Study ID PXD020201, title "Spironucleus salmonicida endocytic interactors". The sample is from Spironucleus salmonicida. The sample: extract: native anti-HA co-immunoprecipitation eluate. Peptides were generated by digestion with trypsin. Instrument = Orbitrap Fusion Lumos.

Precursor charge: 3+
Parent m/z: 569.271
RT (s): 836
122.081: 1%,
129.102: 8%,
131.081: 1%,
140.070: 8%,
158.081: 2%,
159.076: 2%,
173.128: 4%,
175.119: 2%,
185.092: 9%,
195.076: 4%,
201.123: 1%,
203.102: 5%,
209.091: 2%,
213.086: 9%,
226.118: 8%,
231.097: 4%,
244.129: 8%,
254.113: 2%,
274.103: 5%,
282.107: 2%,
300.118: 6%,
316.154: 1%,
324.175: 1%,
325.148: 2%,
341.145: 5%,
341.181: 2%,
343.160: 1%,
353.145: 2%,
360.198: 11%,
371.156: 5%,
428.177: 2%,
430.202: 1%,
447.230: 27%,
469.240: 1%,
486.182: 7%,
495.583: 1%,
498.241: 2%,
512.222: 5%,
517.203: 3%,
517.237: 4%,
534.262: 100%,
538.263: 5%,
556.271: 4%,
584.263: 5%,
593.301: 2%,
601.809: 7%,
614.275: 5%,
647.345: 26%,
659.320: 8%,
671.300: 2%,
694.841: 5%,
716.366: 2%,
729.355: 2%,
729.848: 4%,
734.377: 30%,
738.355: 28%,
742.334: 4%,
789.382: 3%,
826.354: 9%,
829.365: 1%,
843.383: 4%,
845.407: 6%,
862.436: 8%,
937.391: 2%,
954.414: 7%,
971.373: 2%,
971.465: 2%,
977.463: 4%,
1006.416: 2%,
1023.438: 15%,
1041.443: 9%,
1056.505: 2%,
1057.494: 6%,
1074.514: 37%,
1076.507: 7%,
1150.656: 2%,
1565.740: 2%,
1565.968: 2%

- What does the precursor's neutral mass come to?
  Neutral mass = 3 × (m/z − 1.00728) = 1704.791 Da.

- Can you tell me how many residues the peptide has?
  Peptide length = 16 residues.

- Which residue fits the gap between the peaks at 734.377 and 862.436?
  The spacing comes out at 128.059. That corresponds to glutamine (Q), residue mass 128.059.

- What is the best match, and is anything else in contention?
  ETSADKPDQSLSSGQR, confident, 99%

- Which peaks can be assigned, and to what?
  534.262 y5 | 1074.514 y10 | 734.377 y7 | 738.355 y14^2 | 447.230 y4 | 647.345 y6 | 360.198 y3 | 1041.443 b10-18 | 826.354 b8-18 | 213.086 b2-18 | 862.436 y8 | 659.320 y12^2 | 244.129 internal DK | 954.414 b9-18 | 486.182 b5-18 | 601.809 y11^2 | 845.407 y8-17 | 1057.494 y10-17 | 300.118 b3-18 | 694.841 y13^2 | 341.145 internal PDQ | 274.103 internal SAD | 203.102 a2 | 614.275 b6-18 | 371.156 b4-18 | 977.463 y9 | 231.097 b2 | 729.848 y14-17^2 | 517.237 y5-17 | 173.128 internal SL-28 | 593.301 y11-17^2 | 175.119 y1 | 1056.505 y10-18 | 716.366 y7-18 | 341.181 internal DKP | 428.177 internal PDQS | 159.076 internal SA | 324.175 y6^2 | 469.240 internal KPDQ | 430.202 y4-17 | 201.123 internal SL | 131.081 internal SA-28

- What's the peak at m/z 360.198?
  m/z: 360.198 | Ion: y3 | Description: the last 3 residues (GQR), charge 1+